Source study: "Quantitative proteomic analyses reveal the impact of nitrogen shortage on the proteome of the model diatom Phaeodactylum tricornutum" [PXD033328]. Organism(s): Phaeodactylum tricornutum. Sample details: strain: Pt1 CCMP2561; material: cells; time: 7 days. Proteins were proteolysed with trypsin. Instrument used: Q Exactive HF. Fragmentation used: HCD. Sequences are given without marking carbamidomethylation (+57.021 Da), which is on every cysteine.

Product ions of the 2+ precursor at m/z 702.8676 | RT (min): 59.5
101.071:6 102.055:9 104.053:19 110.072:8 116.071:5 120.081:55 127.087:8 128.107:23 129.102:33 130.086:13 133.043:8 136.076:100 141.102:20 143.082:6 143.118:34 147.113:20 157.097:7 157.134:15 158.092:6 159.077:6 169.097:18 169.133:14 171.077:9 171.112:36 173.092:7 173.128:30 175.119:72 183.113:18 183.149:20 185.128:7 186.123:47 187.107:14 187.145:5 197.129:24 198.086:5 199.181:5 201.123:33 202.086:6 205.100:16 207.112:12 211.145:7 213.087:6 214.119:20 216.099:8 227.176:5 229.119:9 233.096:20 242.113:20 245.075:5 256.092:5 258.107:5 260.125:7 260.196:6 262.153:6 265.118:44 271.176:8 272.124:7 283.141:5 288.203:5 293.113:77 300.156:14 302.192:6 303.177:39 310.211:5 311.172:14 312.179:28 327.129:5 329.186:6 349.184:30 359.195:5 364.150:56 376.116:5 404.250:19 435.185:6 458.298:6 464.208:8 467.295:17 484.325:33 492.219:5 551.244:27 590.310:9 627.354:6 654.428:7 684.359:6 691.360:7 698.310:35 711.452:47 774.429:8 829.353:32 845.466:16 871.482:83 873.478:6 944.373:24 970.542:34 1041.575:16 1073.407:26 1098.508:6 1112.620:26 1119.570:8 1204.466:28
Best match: YEAAVCGGIPVIR, confident, 99%
Modified residues: only the fixed ones; Chemical formula: C62H101N17O18S; Calculated monoisotopic mass: 1403.7231 Da; Mass error: -1.8 ppm; Bonds covered: 9 of 12; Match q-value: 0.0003; Organism: Phaeodactylum tricornutum; Neutral mass: 1403.721 Da; Order not shown by the fragments: Y1-E2, G8-I9, P10-V11
Peak labels: 175.12 (y1); 288.20 (y2); 484.33 (y4); 654.43 (y6); 711.45 (y7); 871.48 (y8); 970.54 (y9); 1041.58 (y10); 1112.62 (y11); 293.11 (b2); 364.15 (b3); 435.19 (b4); 158.09 (y1-NH3); 271.18 (y2-NH3); 467.30 (y4-NH3); 265.12 (a2); 272.12 (int. EAA); 310.21 (int. IPV); 102.06 (E immonium); 133.04 (C(cam) immonium); 136.08 (Y immonium)
Probable second peptide in the scan: VTMEDMFSDSSR, 2+, precursor 702.79. Ions: 201.12 (b2); 262.15 (y2); 349.18 (y3); 464.21 (y4); 551.24 (y5); 698.31 (y6); 829.35 (y7); 944.37 (y8); 1204.47 (y10)